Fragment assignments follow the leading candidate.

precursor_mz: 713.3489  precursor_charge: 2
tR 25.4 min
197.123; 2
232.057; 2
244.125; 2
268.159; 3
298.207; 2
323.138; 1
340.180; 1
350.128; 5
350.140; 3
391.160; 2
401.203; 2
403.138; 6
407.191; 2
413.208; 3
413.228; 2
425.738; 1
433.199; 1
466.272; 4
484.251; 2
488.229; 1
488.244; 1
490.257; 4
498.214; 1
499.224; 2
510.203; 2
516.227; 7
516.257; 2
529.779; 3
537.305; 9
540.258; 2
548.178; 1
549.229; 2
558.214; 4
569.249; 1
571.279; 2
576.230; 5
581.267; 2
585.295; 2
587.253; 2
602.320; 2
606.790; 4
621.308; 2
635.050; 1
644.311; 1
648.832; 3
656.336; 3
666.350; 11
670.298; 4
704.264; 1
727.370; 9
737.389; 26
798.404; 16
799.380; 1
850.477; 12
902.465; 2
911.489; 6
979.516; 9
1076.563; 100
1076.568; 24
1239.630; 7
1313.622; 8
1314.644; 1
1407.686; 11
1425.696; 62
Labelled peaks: none
Candidate sequences: not identified

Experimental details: Proteins were digested with trypsin.